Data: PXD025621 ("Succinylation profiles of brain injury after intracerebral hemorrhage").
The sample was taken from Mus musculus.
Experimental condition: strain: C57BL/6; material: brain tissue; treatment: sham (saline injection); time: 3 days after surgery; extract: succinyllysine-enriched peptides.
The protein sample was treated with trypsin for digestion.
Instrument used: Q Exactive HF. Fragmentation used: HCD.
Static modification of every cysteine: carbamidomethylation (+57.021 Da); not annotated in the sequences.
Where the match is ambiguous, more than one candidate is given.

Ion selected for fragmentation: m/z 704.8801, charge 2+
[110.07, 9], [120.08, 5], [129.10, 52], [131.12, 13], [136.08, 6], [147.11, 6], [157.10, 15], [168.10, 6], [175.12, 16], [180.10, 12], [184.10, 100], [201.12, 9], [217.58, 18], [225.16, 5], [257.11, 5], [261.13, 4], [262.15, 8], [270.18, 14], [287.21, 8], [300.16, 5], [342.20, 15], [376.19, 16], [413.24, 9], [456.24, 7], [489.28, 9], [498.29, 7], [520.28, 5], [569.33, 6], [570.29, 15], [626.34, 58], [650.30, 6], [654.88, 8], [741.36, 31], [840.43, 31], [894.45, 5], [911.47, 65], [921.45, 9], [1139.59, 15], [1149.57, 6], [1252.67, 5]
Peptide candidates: {"GVLK(+100.02)AVDHINSR": "99%"}
Formula: C60H101N19O20 | Intensity explained: 64% | Bonds covered: 10 of 11 | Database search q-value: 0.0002 | Protein: Gamma-enolase (Eno2, P17183) | Protein positions: 61-72
Fragment matches:
[110.07, 9] = imm H, [120.08, 5] = unassigned, [129.10, 52] = a_2, [131.12, 13] = unassigned, [136.08, 6] = unassigned, [147.11, 6] = unassigned, [157.10, 15] = b_2, [168.10, 6] = unassigned, [175.12, 16] = y_1, [180.10, 12] = unassigned, [184.10, 100] = unassigned, [201.12, 9] = unassigned, [217.58, 18] = unassigned, [225.16, 5] = unassigned, [257.11, 5] = unassigned, [261.13, 4] = unassigned, [262.15, 8] = y_2, [270.18, 14] = b_3, [287.21, 8] = unassigned, [300.16, 5] = K(+100.02)A internal, [342.20, 15] = LK(+100.02) internal, [376.19, 16] = y_3, [413.24, 9] = LK(+100.02)A internal, [456.24, 7] = y_8^2, [489.28, 9] = y_4, [498.29, 7] = b_4, [520.28, 5] = unassigned, [569.33, 6] = b_5, [570.29, 15] = y_9^2, [626.34, 58] = y_5, [650.30, 6] = unassigned, [654.88, 8] = unassigned, [741.36, 31] = y_6, [840.43, 31] = y_7, [894.45, 5] = y_8-NH3, [911.47, 65] = y_8, [921.45, 9] = unassigned, [1139.59, 15] = y_9, [1149.57, 6] = unassigned, [1252.67, 5] = y_10